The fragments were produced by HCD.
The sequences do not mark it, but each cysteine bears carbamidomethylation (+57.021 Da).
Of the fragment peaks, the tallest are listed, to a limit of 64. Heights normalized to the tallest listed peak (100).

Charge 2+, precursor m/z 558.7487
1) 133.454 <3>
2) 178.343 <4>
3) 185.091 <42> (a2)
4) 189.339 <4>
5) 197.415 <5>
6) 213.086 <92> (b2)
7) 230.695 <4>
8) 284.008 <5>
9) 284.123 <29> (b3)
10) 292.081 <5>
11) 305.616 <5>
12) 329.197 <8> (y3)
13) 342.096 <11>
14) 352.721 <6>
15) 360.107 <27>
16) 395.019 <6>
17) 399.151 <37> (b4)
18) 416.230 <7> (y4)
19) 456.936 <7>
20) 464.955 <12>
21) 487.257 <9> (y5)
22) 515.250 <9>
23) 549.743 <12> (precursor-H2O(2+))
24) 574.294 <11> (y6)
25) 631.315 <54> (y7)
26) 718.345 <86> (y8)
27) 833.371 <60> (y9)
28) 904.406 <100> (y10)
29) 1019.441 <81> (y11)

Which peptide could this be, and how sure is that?
PDADSGSASGPR - confident, 99%

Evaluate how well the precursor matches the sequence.
Theoretical m/z = 558.7494, thus error = -1.3 ppm.

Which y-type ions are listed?
y3, y4, y5, y6, y7, y8, y9, y10 and y11.

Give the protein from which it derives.
Interleukin-12 receptor subunit beta-1 (IL12RB1, P42701), residues 37 to 48.

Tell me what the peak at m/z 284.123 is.
m/z 284.123 = b3; the first 3 residues (PDA), charge 1+.